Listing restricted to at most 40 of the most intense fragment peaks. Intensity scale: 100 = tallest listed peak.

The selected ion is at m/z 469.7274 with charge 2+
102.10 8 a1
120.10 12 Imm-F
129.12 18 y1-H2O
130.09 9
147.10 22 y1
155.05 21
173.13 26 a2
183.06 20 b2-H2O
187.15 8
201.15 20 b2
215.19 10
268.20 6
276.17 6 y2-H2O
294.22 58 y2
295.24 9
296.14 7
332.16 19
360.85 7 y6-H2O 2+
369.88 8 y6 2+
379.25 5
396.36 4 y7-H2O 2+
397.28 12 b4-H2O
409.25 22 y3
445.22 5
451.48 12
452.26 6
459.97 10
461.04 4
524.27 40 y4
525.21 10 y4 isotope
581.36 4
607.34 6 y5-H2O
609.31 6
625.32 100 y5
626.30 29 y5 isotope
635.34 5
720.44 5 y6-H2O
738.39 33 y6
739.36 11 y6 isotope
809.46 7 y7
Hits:
1. EALTDDFK [99%]
Molecular formula: C41H63N9O16; Calculated monoisotopic mass: 937.4393 Da; Bonds covered: 7 of 7; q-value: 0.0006; Protein match: Serine hydroxymethyltransferase (glyA, B8I2N8); Protein positions: 275-282; Species: Ruminiclostridium cellulolyticum

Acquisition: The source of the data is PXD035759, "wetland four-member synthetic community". Conditions of this sample: organism: Ruminiclostridium cellulolyticum + Desulfovibrio vulgaris + Methanospirillum hungatei + Methanosaeta concilii; strain: H10 + Hildenborough + JF-1 + GP6; material: cells (quad-culture cell pellet); medium: modified VM medium with 10 g/L cellulose. The peptides come from proteins digested with trypsin. Instrument = LTQ Orbitrap Elite; fragmentation = HCD. Fragments were measured at unit resolution, so match them within 0.5 m/z.